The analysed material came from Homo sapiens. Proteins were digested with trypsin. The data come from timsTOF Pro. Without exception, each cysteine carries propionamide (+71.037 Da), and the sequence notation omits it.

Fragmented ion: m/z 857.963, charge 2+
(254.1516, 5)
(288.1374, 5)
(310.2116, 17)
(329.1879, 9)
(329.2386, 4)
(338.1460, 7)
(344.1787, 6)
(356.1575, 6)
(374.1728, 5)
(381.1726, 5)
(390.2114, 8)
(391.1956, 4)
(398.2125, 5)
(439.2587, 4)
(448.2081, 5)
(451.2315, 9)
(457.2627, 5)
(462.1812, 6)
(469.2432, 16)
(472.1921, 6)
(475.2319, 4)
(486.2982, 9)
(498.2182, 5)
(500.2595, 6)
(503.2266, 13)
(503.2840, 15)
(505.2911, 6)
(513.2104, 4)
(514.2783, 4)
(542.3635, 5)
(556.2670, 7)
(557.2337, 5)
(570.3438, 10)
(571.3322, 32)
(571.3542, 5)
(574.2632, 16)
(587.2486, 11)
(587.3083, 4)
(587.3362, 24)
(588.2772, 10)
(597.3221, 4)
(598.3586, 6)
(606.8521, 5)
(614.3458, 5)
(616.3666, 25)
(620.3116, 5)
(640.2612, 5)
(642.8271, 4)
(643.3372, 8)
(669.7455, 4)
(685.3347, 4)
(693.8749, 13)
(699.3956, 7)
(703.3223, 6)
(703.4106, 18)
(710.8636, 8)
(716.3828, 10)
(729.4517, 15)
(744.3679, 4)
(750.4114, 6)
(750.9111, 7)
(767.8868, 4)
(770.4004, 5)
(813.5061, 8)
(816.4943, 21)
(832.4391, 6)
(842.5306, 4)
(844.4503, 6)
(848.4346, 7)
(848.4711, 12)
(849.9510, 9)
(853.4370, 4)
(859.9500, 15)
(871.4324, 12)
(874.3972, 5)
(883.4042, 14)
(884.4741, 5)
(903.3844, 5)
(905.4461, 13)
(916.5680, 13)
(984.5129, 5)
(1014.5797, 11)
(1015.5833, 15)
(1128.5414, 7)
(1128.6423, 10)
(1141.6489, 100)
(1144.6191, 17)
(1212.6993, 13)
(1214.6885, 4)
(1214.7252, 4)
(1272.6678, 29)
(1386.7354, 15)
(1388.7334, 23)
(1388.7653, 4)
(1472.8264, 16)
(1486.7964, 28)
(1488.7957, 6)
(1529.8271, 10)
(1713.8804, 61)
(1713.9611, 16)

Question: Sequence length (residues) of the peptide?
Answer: 15 residues.

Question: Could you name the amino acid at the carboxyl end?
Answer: Arginine (R).

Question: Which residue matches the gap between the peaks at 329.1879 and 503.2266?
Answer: For a gap of 174.0387, the match is cysteine (C) with propionamide, with residue mass 174.0463.

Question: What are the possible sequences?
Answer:
- NTLCAPEVISLINTR [near certain, 99%]

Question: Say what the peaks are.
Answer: 1141.6489 = y10, 571.3322 = y10²⁺, 616.3666 = y5, 816.4943 = y7, 703.4106 = y6, 574.2632 = b5, 1386.7354 = y12, 503.2840 = y4, 693.8749 = y12²⁺, 1212.6993 = y11, 503.2266 = b4, 329.1879 = b3, 390.2114 = y3, 750.9111 = y13²⁺ iso1, 750.4114 = y13²⁺, 598.3586 = y5-H2O, 606.8521 = y11²⁺, 557.2337 = b5-NH3, 475.2319 = a4

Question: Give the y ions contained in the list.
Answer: y3, y4, y5, y6, y7, y10, y11, y12 and y13.

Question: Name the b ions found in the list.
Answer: b3, b4 and b5.

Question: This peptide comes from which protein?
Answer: FAS-associated factor 2 (FAF2, Q96CS3), residues 191 to 205.